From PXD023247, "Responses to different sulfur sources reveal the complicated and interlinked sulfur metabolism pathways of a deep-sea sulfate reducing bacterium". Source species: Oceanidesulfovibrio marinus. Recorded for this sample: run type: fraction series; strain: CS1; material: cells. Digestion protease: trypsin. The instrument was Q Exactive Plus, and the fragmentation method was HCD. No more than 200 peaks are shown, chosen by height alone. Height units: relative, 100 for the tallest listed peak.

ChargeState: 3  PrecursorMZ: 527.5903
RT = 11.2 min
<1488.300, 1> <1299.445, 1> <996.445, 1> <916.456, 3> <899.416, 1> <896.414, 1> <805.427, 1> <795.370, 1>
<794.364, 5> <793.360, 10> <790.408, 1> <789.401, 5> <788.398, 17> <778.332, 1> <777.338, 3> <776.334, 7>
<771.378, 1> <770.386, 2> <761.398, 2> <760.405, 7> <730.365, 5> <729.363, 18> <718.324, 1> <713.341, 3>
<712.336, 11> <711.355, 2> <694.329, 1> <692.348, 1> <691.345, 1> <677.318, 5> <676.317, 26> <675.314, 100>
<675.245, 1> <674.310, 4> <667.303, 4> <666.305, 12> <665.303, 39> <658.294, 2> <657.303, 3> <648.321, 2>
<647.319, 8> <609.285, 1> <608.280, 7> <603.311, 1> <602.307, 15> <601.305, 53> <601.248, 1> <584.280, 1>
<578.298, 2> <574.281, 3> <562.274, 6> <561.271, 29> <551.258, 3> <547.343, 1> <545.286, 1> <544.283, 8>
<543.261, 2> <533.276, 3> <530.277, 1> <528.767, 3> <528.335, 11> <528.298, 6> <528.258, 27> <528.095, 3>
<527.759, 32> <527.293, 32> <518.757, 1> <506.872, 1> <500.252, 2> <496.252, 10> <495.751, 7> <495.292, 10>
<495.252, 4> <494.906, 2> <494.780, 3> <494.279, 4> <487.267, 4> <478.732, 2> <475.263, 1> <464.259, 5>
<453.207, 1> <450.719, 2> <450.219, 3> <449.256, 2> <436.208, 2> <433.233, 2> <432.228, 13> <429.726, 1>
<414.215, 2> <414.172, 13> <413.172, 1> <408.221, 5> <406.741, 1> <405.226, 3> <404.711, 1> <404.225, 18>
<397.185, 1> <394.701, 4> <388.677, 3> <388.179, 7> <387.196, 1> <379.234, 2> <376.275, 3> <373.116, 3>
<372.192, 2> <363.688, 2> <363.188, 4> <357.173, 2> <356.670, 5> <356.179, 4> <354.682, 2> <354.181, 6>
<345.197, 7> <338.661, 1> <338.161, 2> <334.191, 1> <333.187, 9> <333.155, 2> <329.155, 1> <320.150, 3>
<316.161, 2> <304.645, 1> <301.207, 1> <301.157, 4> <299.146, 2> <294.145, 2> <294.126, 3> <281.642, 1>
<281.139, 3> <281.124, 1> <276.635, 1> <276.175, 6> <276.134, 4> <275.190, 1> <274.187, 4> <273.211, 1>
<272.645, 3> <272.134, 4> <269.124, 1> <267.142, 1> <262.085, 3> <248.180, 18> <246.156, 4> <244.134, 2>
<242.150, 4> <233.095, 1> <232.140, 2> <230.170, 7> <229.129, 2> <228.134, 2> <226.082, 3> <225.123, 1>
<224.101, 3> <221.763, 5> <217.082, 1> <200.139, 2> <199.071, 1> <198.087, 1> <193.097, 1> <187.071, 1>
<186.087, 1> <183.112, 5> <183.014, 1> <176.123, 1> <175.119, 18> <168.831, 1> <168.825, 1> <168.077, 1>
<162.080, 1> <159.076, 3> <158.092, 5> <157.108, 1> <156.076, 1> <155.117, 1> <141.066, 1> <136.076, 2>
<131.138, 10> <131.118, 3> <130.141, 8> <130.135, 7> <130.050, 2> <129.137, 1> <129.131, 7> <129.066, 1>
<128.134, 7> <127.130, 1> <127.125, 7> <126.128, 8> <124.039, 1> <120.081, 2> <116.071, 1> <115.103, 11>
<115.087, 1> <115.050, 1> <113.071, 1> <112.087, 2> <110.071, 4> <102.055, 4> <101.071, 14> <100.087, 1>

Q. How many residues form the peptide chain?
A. 13 residues in total.

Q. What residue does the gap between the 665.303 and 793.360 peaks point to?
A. Gap of 128.057 observed, consistent with residue mass 128.059 for glutamine (Q).

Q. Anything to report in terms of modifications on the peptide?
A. Yes, this peptide has a TMT 6/10/11-plex tag on the N-terminus and oxidation on M9.

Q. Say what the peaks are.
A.
  675.314 b_4
  601.305 y_7-CH4SO
  665.303 y_7
  561.271 b_3
  676.317 b_4 13C
  404.225 y_4
  729.363 y_8-CH4SO
  175.119 y_1
  788.398 b_5
  602.307 y_7-CH4SO 13C
  101.071 immonium Q
  432.228 b_2
  666.305 y_7 13C
  793.360 y_8
  131.138 tag reporter
  333.187 y_3
  130.141 tag reporter
  126.128 tag reporter
  647.319 a_4
  544.283 y_6-CH4SO
  345.197 b_1
  127.125 tag reporter
  388.179 y_8-H2O^2
  230.170 intact tag
  776.334 y_8-NH3
  760.405 a_5
  129.131 tag reporter
  130.135 tag reporter
  608.280 y_6
  128.134 tag reporter
  562.274 b_3 13C
  789.401 b_5 13C
  730.365 y_8-CH4SO 13C
  158.092 y_1-NH3
  677.318 b_4 13C2
  794.364 y_8 13C
  102.055 immonium E
  246.156 y_2
  667.303 y_7 13C2
  276.134 y_5^2
  242.150 int LQ
  301.157 y_7-CH4SO^2
  533.276 a_3
  388.677 y_8-H2O^2 13C
  551.258 y_5
  159.076 int AS
  272.645 y_6-CH4SO^2
  657.303 b_4-H2O
  405.226 y_4 13C
  777.338 y_8-NH3 13C
  262.085 int GGM(ox)
  916.456 b_6
  658.294 b_4-NH3
  244.134 y_5-CH4SO^2
  414.215 b_2-H2O
  648.321 a_4 13C
  433.233 b_2 13C
  228.134 int NL
  112.087 immonium R-NH3
  316.161 y_3-NH3
  229.129 y_2-NH3
  333.155 y_7^2
  543.261 b_3-H2O
  770.386 b_5-H2O
  200.139 int NL-CO
  127.130 tag reporter
  603.311 y_7-CH4SO 13C2
  141.066 int AS-H2O
  157.108 y_1-H2O
  609.285 y_6 13C
  199.071 int SE-H2O
  771.378 b_5-NH3
  397.185 y_8^2
  304.645 y_6^2
  129.137 tag reporter
  176.123 y_1 13C
  387.196 y_4-NH3
  115.050 int GG
  795.370 y_8 13C2
  276.635 y_5^2 13C
  790.408 b_5 13C2
  186.087 int QG
  217.082 int SE
  545.286 y_6-CH4SO 13C
  334.191 y_3 13C

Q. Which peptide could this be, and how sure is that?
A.
1. (tmt)-DSENLQGGM(ox)ASAR | 99%

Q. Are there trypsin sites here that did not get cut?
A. There are none.